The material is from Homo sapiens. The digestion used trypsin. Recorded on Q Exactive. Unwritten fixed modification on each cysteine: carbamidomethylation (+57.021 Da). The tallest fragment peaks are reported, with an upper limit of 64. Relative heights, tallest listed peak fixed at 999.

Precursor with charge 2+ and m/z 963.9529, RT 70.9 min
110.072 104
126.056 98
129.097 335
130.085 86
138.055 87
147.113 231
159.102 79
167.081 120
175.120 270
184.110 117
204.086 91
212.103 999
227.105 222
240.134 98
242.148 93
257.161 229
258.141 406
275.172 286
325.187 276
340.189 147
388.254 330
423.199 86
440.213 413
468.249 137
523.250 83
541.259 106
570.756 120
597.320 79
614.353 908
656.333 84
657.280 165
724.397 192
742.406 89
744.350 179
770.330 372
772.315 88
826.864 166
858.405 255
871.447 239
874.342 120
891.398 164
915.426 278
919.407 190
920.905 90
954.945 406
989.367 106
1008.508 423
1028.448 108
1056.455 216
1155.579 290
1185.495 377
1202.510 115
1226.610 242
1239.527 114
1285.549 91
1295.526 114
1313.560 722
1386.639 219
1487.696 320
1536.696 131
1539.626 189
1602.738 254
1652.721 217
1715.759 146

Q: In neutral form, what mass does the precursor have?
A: The m/z less the proton mass (1.00728), all multiplied by 2, is 1925.891 Da.

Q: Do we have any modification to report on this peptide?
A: No, none to report.

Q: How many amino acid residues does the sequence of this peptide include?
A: It has 16 residues.

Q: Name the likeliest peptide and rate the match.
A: {"PNLDTCAFHEQPELQK": "almost certain"}

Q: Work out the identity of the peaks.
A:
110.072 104 immonium H
126.056 98 ?
129.097 335 ?
130.085 86 y1-NH3+
138.055 87 ?
147.113 231 y1+
159.102 79 ?
167.081 120 ?
175.120 270 ?
184.110 117 a2+
204.086 91 ?
212.103 999 b2+
227.105 222 ?
240.134 98 ?
242.148 93 int LQ
257.161 229 y2-H2O+
258.141 406 y2-NH3+
275.172 286 y2+
325.187 276 b3+
340.189 147 ?
388.254 330 y3+
423.199 86 ?
440.213 413 b4+
468.249 137 ?
523.250 83 b5-H2O+
541.259 106 b5+
570.756 120 ?
597.320 79 y5-NH3+
614.353 908 y5+
656.333 84 ?
657.280 165 b11++
724.397 192 y6-H2O+
742.406 89 y6+
744.350 179 y12++
770.330 372 b13++
772.315 88 b7+
826.864 166 b14++
858.405 255 y14++
871.447 239 y7+
874.342 120 ?
891.398 164 a8+
915.426 278 y15++
919.407 190 b8+
920.905 90 ?
954.945 406 precursor-H2O++
989.367 106 ?
1008.508 423 y8+
1028.448 108 ?
1056.455 216 b9+
1155.579 290 y9+
1185.495 377 b10+
1202.510 115 ?
1226.610 242 y10+
1239.527 114 ?
1285.549 91 ?
1295.526 114 b11-H2O+
1313.560 722 b11+
1386.639 219 y11+
1487.696 320 y12+
1536.696 131 ?
1539.626 189 b13+
1602.738 254 y13+
1652.721 217 b14+
1715.759 146 ?

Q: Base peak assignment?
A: Assignment for m/z 212.103: b2+, i.e. the first 2 residues (PN), charge 1+.